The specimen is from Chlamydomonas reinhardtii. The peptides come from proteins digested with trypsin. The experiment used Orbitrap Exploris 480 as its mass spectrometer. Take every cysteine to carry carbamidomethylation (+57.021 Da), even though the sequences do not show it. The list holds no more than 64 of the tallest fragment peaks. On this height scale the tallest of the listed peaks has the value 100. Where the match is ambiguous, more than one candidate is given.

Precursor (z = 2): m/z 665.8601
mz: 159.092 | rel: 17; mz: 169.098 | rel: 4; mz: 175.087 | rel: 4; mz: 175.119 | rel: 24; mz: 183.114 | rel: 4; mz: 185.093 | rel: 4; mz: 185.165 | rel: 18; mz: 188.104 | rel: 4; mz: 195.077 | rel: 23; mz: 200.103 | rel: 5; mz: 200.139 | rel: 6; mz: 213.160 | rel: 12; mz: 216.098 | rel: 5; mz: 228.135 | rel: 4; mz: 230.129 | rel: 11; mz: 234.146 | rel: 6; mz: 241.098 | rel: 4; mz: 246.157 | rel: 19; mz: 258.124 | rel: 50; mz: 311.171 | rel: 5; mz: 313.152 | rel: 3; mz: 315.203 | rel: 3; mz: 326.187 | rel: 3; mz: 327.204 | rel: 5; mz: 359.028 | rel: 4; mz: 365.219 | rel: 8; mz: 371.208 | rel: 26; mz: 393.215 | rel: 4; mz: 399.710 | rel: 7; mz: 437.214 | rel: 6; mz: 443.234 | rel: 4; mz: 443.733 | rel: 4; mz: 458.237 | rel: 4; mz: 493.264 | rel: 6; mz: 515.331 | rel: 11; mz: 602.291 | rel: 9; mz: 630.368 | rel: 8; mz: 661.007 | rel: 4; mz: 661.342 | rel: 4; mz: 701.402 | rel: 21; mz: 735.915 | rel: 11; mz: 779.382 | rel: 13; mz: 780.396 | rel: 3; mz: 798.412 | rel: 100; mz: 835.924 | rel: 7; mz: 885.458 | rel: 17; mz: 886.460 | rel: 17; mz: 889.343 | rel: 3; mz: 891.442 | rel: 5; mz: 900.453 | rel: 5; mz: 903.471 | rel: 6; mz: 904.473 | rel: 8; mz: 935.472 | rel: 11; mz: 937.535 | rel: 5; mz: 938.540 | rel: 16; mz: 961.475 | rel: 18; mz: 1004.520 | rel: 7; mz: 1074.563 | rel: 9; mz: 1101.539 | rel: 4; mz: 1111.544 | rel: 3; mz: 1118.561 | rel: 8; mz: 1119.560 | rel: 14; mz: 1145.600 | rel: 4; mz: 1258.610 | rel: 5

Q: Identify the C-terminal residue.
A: That is arginine (R).

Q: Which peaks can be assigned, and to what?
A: 159.092 = immonium W | 175.119 = y_1 | 185.165 = a_2 | 213.160 = b_2 | 327.204 = b_3 | 443.234 = y_7-H2O²⁺ | 443.733 = y_7-H2O²⁺ isotope | 515.331 = y_4 | 701.402 = y_6 | 885.458 = y_7-H2O | 886.460 = y_7-H2O isotope | 903.471 = y_7 | 1004.520 = y_8 | 1101.539 = y_9-NH3 | 1118.561 = y_9

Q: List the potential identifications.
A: VLNTW[Oxidation]ADIINR (prob. 90%)

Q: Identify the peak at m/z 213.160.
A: m/z 213.160 is identified as b_2, representing the first 2 residues (VL), charge 1+.

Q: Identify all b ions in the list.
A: b2 and b3.

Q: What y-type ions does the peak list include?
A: y1, y4, y6, y7, y8 and y9.